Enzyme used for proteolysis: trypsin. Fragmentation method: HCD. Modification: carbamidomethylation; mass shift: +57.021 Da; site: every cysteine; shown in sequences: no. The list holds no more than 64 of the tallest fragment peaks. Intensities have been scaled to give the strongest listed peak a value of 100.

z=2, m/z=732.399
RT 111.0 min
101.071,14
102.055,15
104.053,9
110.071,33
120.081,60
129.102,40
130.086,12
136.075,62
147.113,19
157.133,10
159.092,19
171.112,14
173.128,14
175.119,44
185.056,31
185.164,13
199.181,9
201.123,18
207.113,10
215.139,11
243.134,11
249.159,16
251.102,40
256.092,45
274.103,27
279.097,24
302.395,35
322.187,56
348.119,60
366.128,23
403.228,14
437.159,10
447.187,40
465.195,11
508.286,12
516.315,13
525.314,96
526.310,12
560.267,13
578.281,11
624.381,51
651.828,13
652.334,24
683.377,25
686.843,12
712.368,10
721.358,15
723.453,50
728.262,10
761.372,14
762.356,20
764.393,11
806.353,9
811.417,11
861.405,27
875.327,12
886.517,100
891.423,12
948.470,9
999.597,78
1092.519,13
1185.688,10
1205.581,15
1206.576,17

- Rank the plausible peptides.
  * DYSVLYVVPGPVR (confidence 99%)

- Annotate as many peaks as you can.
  {"175.119": "y1", "525.314": "y5", "624.381": "y6", "723.453": "y7", "886.517": "y8", "999.597": "y9", "1185.688": "y11", "279.097": "b2", "366.128": "b3", "465.195": "b4", "578.281": "b5", "508.286": "y5-NH3", "348.119": "b3-H2O", "447.187": "b4-H2O", "560.267": "b5-H2O", "251.102": "a2", "136.075": "imm. Y", "526.310": "y5 iso1"}